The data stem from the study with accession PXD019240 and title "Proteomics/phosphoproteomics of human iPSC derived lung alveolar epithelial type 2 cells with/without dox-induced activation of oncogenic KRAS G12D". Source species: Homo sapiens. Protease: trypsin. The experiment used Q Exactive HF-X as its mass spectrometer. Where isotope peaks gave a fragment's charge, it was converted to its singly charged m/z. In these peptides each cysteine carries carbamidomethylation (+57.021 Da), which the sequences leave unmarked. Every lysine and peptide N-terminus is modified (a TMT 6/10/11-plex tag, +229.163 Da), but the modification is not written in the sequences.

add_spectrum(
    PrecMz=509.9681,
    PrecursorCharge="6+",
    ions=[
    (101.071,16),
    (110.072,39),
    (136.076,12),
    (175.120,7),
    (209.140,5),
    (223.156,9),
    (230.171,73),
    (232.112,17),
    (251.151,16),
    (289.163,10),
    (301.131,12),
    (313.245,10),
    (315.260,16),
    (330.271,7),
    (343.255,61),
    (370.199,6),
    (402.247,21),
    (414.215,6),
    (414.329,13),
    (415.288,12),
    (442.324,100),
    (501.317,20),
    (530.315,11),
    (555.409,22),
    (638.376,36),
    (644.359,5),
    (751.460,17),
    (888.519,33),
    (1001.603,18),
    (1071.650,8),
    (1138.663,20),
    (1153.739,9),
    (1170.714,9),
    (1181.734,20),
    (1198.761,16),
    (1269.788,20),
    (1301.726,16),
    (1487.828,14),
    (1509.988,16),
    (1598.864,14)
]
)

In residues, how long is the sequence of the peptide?
Length: 24 residues.

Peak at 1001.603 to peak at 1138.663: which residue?
Observed difference: 137.060. Matching residue: histidine (H). Residue mass: 137.059.

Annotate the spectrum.
mz,ion
101.071,immonium Q
110.072,immonium H
136.076,immonium Y
175.120,y1
223.156,internal HL-CO
230.171,whole tag
251.151,internal HL
289.163,y3
301.131,internal YH
315.260,a1
343.255,b1
402.247,y4
414.215,internal YHL
414.329,a2
415.288,internal GK
442.324,b2
501.317,y5
530.315,internal DGK
555.409,b3
638.376,y6
644.359,internal NDGK
751.460,y7
888.519,y8
1001.603,y9
1138.663,y10
1181.734,b7-NH3
1198.761,b7
1301.726,y11
1487.828,y13
1598.864,y14-NH3

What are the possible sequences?
LVINDGKLGAQSVYHLHIHVLGGR
Confidence: very strong